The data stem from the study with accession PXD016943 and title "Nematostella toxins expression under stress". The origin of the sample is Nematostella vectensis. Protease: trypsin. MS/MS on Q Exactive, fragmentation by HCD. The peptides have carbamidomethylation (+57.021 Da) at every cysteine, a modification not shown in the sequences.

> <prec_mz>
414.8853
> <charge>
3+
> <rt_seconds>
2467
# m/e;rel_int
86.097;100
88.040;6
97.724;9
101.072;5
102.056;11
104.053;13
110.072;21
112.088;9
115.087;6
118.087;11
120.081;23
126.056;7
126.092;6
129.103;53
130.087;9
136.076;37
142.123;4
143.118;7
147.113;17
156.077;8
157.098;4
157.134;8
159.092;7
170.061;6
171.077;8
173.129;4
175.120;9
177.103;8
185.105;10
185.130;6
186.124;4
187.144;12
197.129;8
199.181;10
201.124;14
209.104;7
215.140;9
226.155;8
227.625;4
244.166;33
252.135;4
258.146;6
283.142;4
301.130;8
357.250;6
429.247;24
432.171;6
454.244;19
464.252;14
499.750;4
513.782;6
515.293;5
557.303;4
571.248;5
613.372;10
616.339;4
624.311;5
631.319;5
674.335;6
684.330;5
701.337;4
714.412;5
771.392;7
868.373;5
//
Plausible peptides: {"ESVRPSDDLPK": 0.99}
Monoisotopic mass: 1241.6252 Da; Precursor mass error: +7.1 ppm; Intensity explained: 44%; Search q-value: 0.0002; Protein match: Cysteine and histidine-rich domain-containing protein 1 (NEMVEDRAFT_v1g102256, A7S2K5); Stretches of unproven order: S6-D8
Assignments: immonium L/I (86.097), immonium D (88.040), a1 (102.056), immonium R-NH3 (112.088), y1-H2O (129.103), y1-NH3 (130.087), y1 (147.113), y2-H2O (226.155), b4-H2O++ (227.625), y2 (244.166), y3 (357.250), b4-H2O (454.244), y8++ (464.252), y9++ (513.782), y10++ (557.303), y6 (674.335), y7 (771.392), b8-H2O (868.373)